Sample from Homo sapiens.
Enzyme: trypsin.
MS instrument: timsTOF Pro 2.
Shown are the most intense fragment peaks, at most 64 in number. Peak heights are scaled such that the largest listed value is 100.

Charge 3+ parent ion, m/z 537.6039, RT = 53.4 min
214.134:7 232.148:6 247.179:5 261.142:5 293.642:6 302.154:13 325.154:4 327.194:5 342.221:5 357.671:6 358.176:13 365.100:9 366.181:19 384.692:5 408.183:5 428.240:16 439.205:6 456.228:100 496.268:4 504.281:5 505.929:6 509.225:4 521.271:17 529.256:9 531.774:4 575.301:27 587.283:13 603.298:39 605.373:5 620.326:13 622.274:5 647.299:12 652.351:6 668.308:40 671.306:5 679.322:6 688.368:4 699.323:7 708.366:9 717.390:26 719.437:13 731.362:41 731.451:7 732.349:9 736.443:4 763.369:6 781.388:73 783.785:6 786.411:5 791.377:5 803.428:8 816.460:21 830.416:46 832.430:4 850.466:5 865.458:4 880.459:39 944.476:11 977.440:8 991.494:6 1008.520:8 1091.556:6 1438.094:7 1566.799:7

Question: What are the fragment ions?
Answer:
| m/z | ion |
|---|---|
| 214.134 | b2 |
| 261.142 | y4^2 |
| 293.642 | b5-NH3^2 |
| 302.154 | b5^2 |
| 357.671 | b6-NH3^2 |
| 366.181 | b6^2 |
| 408.183 | y3 |
| 439.205 | b4-NH3 |
| 456.228 | b4 |
| 521.271 | y4 |
| 575.301 | a5 |
| 603.298 | b5 |
| 668.308 | y5 |
| 717.390 | y6-CH4SO |
| 731.362 | b6 |
| 781.388 | y6 |
| 816.460 | y7-CH4SO |
| 830.416 | b7 |
| 880.459 | y7 |
| 991.494 | y8-NH3 |
| 1008.520 | y8 |

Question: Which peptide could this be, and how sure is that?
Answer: RGQNFQVLM[Oxidation]IM[Oxidation]NK
How sure: 0.99

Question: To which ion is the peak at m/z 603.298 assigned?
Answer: m/z 603.298 is identified as b5, representing the first 5 residues (RGQNF), charge 1+.

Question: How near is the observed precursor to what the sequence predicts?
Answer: Expected m/z 537.6096; deviation -10.5 ppm.